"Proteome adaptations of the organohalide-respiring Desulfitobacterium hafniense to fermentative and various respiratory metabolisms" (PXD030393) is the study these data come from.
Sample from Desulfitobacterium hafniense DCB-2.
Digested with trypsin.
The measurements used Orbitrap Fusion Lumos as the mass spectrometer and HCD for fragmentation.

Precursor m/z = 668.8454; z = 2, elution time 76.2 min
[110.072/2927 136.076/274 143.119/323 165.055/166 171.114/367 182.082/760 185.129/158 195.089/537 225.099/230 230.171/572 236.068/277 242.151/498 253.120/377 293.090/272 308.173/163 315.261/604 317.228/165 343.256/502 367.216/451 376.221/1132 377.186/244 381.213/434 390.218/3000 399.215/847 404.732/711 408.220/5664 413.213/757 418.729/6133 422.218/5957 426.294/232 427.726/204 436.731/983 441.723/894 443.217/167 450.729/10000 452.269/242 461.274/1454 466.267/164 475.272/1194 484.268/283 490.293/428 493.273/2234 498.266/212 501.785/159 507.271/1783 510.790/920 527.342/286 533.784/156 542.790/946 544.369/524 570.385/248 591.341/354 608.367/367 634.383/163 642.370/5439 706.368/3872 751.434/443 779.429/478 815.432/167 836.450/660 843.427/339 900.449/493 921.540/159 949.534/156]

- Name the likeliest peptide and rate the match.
  (+229.16)-LM(+15.99)TDHGLAAY
ID confidence: 0.99
Not ruled out: nothing close

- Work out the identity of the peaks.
  450.729 is b_6(2+), 422.218 is b_5(2+), 642.370 is b_4-CH4SO, 706.368 is b_4, 110.072 is immonium H, 507.271 is b_7(2+), 542.790 is b_8(2+), 441.723 is b_6-H2O(2+), 182.082 is y_1, 413.213 is b_5-H2O(2+), 836.450 is b_6-CH4SO, 315.261 is a_1, 230.171 is whole tag, 195.089 is int. HG, 343.256 is b_1, 242.151 is int. GLA, 900.449 is b_6, 779.429 is b_5-CH4SO, 490.293 is b_2, 253.120 is y_2, 171.114 is int. GL, 591.341 is b_3, 843.427 is b_5, 143.119 is int. GL-CO, 527.342 is b_3-CH4SO, 136.076 is immonium Y, 426.294 is b_2-CH4SO, 498.266 is b_7-H2O(2+), 815.432 is a_5, 308.173 is int. HGL, 185.129 is int. LA, 949.534 is b_7-CH4SO, 533.784 is b_8-H2O(2+)

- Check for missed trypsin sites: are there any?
  No site was missed.